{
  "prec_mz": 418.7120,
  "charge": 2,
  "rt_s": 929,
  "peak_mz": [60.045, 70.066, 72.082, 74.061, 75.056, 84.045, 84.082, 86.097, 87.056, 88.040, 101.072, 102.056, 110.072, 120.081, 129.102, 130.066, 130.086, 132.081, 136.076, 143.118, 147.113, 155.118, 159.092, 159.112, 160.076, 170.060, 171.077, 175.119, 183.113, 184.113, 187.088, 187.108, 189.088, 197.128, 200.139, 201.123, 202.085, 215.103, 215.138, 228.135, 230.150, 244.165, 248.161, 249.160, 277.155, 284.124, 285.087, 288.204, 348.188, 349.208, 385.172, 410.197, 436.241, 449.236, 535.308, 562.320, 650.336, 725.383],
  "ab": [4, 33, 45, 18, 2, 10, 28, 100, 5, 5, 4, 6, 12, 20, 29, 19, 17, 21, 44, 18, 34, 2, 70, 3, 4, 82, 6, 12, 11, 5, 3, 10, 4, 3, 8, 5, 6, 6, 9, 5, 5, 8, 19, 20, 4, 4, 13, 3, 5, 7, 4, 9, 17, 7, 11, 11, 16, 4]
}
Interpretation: WDVSTTK
How sure: very high, 99%
Modifications: none; Chemical formula: C37H57N9O13; Calculated monoisotopic mass: 835.4076 Da; Matched intensity: 37%; Backbone bonds with an ion: 6 of 6; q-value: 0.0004; Protein: Bifunctional glutamate/proline--tRNA ligase (EPRS1, P07814); Protein positions: 167-173; Stretches of unproven order: none
Fragment matches: 60.045 (S immonium); 72.082 (V immonium); 74.061 (T immonium); 84.082 (K-NH3 immonium); 88.040 (D immonium); 129.102 (y1-H2O); 130.086 (y1-NH3); 147.113 (y1); 159.092 (W immonium); 230.150 (y2-H2O); 248.161 (y2); 349.208 (y3); 410.197 (precursor-NH3^2); 436.241 (y4); 535.308 (y5); 650.336 (y6)

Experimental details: Sample: Homo sapiens. Recorded for this sample: strain: SW1353; material: isolated ribosomes (cytoplasmic fraction); treatment: control (medium refresh); time: 3 days; medium: DMEM high glucose with 10% fetal calf serum; extract: sucrose cushion ribosome pellet. Cleavage enzyme: trypsin. MS/MS acquired on Q Exactive HF.